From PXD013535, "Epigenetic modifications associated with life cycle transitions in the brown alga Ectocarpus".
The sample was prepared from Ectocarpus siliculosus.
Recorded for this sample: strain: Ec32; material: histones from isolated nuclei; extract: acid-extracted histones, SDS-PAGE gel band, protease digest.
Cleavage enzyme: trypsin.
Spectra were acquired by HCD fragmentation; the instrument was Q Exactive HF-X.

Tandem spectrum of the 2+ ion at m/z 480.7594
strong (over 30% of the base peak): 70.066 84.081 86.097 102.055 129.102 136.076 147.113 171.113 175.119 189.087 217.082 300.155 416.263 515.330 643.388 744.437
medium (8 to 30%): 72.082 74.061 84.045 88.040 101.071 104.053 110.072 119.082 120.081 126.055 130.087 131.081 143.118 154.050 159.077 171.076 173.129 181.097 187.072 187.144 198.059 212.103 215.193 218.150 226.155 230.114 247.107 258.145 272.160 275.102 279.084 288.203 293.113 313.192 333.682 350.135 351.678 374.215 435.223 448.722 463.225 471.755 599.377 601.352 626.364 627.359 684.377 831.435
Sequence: SETQVQIR
Chance of being right: 0.99
Mods: none
Elemental formula: C39H69N13O15
Theoretical neutral mass: 959.5036 Da
Precursor mass error: +0.7 ppm
Intensity explained: 38%
Bonds covered: 6 of 7
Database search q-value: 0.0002
From protein: Importin subunit alpha (Esi_0254_0021, D8LJF5)
Species: Ectocarpus siliculosus
Matched peaks: 72.082 imm V, 74.061 imm T, 84.045 imm E-H2O, 86.097 imm L/I, 101.071 imm Q, 102.055 imm E, 175.119 y1, 189.087 a2, 217.082 b2, 288.203 y2, 416.263 y3, 471.755 precursor-H2O++, 515.330 y4, 626.364 y5-NH3, 643.388 y5, 744.437 y6